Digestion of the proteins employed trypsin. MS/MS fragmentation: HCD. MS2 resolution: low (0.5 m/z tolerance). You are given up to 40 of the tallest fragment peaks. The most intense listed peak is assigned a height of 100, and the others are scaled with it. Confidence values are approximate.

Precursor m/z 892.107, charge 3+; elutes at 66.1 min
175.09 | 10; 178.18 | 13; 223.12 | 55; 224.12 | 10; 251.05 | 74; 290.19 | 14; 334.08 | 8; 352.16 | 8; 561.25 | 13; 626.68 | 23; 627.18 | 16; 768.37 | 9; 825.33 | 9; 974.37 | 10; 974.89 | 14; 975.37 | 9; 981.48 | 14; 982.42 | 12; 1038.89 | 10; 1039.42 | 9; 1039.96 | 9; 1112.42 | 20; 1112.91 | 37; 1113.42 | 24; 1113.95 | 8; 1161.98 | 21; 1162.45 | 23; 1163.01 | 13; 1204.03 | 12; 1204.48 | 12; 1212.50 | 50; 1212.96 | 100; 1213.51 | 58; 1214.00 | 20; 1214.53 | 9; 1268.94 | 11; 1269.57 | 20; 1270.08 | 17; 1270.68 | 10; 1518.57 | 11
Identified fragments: 175.09 [y1+], 223.12 [a2+], 251.05 [b2+], 334.08 [b3-H2O+], 352.16 [b3+], 561.25 [y4+], 626.68 [y9++], 768.37 [y12++], 825.33 [y13++], 974.89 [y16++], 981.48 [y7+], 1038.89 [y17++], 1112.91 [y18++], 1204.03 [y20-NH3++ or y20-H2O++], 1212.96 [y20++], 1269.57 [y21++], 1518.57 [y12-NH3+]
Match: HLTVFENLANPADRDQYELLC[Carbamidomethyl]R
Reliability: secure
Other candidates: n/a
Observed mass: 2673.299 Da | Order taken from the database: N7-A9, P11-D13, R14-D15, Q16-E18, L19-C21